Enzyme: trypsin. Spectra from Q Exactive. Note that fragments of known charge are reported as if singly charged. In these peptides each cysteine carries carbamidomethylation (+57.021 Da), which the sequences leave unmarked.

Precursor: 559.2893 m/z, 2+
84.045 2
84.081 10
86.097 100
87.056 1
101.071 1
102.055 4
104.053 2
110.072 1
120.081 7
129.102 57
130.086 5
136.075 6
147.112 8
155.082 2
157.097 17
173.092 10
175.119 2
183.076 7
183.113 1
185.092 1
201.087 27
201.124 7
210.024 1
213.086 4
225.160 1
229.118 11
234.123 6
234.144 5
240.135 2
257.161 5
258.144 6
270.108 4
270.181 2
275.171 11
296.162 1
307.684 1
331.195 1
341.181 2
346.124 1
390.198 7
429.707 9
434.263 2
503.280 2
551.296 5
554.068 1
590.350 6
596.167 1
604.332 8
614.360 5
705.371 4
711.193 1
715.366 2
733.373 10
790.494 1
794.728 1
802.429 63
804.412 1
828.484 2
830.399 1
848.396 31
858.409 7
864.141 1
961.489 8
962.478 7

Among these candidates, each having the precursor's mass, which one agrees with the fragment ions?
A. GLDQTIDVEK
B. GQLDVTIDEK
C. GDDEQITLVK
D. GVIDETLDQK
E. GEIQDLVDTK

D. Matched b and y ion counts: 1 for A, 1 for B, 1 for C, 10 for D and 1 for E.

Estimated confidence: almost certain, 99%
Identified fragments: immonium E-H2O 84.045; immonium K-NH3 84.081; immonium L/I 86.097; immonium Q 101.071; immonium E 102.055; a2 129.102; y1-NH3 130.086; y1 147.112; b2 157.097; internal ID-CO 201.124; internal ID 229.118; y2-H2O 257.161; y2-NH3 258.144; b3 270.181; y2 275.171; internal DET 346.124; y3 390.198; y4 503.280; y5 604.332; y6-H2O 715.366; y6 733.373; y7 848.396; y8 961.489